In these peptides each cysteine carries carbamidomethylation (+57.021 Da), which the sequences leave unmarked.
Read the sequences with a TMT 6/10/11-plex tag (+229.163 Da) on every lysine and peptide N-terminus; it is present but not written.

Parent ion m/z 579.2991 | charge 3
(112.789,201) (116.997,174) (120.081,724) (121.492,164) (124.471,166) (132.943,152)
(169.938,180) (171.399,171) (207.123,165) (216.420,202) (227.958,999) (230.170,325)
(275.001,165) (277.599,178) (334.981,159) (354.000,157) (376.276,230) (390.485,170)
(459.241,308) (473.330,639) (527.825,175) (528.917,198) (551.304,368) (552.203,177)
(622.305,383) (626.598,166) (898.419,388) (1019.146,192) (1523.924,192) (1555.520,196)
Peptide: NDYFEM(+15.99)FAPK
ID confidence: firm
Theoretical neutral mass: 1734.8693 Da; Precursor mass error: +3.6 ppm; Intensity explained: 37%; Cleavages seen: 5 of 9; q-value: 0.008
Peak annotations:
y1	376.28
y2	473.33
b2	459.24
b3	622.31
b5	898.42
immonium F	120.08
tag ion	230.17

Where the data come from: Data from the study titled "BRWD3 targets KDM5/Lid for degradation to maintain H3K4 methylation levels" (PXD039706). Sample from Drosophila melanogaster. The sample: material: embryos; time: 18-24 h after egg laying; extract: anti-HA immunoprecipitation; mixed conditions: BRWD3-HA IP and Oregon-R control IP, 3 replicates each. The proteins underwent trypsin digestion. Setup: Orbitrap Fusion, HCD.